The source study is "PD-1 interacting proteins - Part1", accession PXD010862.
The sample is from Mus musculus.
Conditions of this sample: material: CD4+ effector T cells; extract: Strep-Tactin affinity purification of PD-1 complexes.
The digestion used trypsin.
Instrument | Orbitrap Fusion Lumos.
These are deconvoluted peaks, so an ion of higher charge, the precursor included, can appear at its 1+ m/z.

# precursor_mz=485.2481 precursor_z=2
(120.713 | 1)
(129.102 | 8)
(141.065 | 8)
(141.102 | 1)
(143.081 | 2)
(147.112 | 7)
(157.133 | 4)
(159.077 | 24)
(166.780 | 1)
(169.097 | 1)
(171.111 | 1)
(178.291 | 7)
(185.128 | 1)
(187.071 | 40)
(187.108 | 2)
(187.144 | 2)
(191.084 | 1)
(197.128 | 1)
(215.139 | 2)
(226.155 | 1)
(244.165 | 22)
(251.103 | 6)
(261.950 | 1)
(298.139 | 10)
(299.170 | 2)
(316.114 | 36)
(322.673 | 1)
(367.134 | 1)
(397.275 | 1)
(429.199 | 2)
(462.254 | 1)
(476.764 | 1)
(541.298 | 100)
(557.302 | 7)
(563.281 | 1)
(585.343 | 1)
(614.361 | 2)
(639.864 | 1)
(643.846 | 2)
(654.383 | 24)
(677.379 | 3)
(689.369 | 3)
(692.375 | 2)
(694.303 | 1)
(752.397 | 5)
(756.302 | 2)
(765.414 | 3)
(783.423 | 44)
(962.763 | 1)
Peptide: GEELPAEPK, probability 99%
Elemental formula: C42H68N10O16
Error: +0.2 ppm
Share of listed intensity explained: 79%
Bond coverage: 5 of 8
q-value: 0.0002
Measured neutral mass: 968.482 Da
Order not shown by the fragments: G1-E2, P5-E7
Annotation:
y(1)-18: 129.102
internal PA-28: 141.102
y(1): 147.112
a(2): 159.077
internal PA: 169.097
b(2): 187.071
y(2)-18: 226.155
y(2): 244.165
internal PAE: 298.139
b(3): 316.114
b(4): 429.199
y(5): 541.298
y(6): 654.383
y(7)-18: 765.414
y(7): 783.423